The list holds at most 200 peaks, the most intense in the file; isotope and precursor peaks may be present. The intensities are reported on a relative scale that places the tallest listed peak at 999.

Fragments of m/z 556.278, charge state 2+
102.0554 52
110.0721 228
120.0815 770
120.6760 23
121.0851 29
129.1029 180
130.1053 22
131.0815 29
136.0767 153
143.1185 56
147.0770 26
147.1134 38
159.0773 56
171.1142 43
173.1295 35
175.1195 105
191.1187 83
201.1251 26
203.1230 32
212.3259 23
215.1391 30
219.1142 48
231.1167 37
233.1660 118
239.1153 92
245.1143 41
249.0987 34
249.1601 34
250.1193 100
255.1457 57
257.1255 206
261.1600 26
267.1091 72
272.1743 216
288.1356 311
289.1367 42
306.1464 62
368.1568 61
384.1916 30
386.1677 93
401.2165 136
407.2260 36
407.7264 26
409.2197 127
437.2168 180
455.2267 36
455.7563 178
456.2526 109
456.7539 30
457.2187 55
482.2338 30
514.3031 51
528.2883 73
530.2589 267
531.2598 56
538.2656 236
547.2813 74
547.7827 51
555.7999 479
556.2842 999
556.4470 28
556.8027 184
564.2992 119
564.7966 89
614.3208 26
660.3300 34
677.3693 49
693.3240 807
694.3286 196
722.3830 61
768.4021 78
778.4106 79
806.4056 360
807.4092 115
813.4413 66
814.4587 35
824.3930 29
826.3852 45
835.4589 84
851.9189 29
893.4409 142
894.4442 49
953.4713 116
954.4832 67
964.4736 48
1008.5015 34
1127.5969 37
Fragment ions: 175.1195 = y1; 272.1743 = y2; 401.2165 = y3; 530.2589 = y4; 693.3240 = y5; 806.4056 = y6; 953.4713 = y7; 159.0773 = b2; 306.1464 = b3; 255.1457 = y2-NH3; 384.1916 = y3-NH3; 288.1356 = b3-H2O; 131.0815 = a2; 233.1660 = int(FL-CO); 261.1600 = int(FL); 102.0554 = imm. E; 120.0815 = imm. F; 136.0767 = imm. Y; 121.0851 = imm. F M+1; 289.1367 = b3-H2O M+1; 531.2598 = y4 M+1; 694.3286 = y5 M+1; 807.4092 = y6 M+1; 954.4832 = y7 M+1
Leading candidate: GTFLYEEPR
Estimated confidence: 99%
Elemental formula: C51H74N12O16
Theoretical neutral mass: 1110.5346 Da
Explained intensity: 42%
Bonds covered: 7 of 8
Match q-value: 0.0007
Precursor neutral mass: 1110.541 Da
Stretches of unproven order: G1-T2

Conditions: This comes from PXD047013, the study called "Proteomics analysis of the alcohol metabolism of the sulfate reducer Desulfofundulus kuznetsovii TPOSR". The specimen is from Desulfofundulus sp. TPOSR. Sample conditions: strain: TPOSR (DSM 110707); genome: GCF_011393055.1; material: cells; treatment: methanol (20 mM) as electron donor; time: mid-exponential phase. Proteolysis was carried out with trypsin. For these measurements the instrument was Orbitrap Exploris 480 and fragmentation was done by HCD.